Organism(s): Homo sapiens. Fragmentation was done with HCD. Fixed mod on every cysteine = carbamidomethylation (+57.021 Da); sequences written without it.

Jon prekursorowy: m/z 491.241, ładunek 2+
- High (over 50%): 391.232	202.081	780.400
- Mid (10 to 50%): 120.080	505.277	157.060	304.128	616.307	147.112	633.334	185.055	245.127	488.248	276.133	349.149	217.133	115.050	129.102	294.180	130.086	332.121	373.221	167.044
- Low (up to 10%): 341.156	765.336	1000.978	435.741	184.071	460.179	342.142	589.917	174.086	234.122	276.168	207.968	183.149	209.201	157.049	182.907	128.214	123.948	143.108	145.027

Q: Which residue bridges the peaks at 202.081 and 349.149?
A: For a gap of 147.068, the match is phenylalanine (F), with residue mass 147.068.

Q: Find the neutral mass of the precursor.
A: 980.467 Da [(m/z − 1.00728) × 2].

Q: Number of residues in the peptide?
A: The peptide has 8 residues.

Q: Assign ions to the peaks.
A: y1 = 147.112, y2 = 294.180, y3 = 391.232, y4 = 505.277, y5 = 633.334, y6 = 780.400, b2 = 202.081, b3 = 349.149, y1-H2O = 129.102, y1-NH3 = 130.086, y2-H2O = 276.168, y3-H2O = 373.221, y4-NH3 = 488.248, y5-NH3 = 616.307, b2-H2O = 184.071, b2-NH3 = 185.055, b3-NH3 = 332.121, b4-NH3 = 460.179, a2 = 174.086, internal PF-CO = 217.133, internal PF = 245.127, internal FQ = 276.133, imm. F = 120.080

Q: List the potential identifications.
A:
#1 SNFQNPFK | 0.99